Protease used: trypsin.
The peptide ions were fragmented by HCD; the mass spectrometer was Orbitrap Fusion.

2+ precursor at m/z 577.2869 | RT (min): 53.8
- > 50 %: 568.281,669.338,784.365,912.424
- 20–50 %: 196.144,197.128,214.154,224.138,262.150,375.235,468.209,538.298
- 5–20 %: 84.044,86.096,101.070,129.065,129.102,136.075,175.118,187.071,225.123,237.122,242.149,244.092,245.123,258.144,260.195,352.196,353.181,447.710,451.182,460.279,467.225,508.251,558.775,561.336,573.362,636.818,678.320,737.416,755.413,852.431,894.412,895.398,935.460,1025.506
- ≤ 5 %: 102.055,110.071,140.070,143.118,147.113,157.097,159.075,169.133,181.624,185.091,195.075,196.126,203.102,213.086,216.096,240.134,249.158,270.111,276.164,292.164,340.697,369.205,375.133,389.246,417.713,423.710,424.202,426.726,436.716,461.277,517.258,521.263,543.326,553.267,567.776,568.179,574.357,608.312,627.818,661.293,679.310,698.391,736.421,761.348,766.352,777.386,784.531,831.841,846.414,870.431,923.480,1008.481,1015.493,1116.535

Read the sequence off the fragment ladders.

The neutral mass calculated from the precursor m/z 577.2869 and charge 2+ is 1152.559 Da.

From a start of water plus a proton (19.018), the y ions read from the C-terminal end:
y1 175.118: +156.100 = R
y2 262.150: +87.032 = S
y3 375.235: +113.085 = L/I
y4 538.298: +163.063 = Y
y5 669.338: +131.040 = M
y6 784.365: +115.027 = D
y7 912.424: +128.059 = Q
y8 1025.506: +113.082 = L/I
The gap from the last y ion to the whole peptide (MH+) is 128.06, which corresponds to Q

Matched to QLQDMYLSR, 1152.560 Da calc. Telling L from I takes more than these masses.

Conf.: 0.99
Fragment matches:
Q-NH3 immonium 84.04
L/I immonium 86.10
a1+ 101.07
Y immonium 136.08
y1+ 175.12
a2+ 214.15
QD-CO internal 216.10
b2-H2O+ 224.14
b2-NH3+ 225.12
b2+ 242.15
QD internal 244.09
y2-NH3+ 245.12
y2+ 262.15
b3-H2O+ 352.20
b3-NH3+ 353.18
QDM internal 375.13
y3+ 375.24
y7-H2O++ 447.71
b4-H2O+ 467.23
b4-NH3+ 468.21
y4+ 538.30
precursor-H2O++ 568.28
y5+ 669.34
y6-H2O+ 766.35
y6+ 784.37
y7-H2O+ 894.41
y7-NH3+ 895.40
y7+ 912.42
y8-NH3+ 1008.48
y8+ 1025.51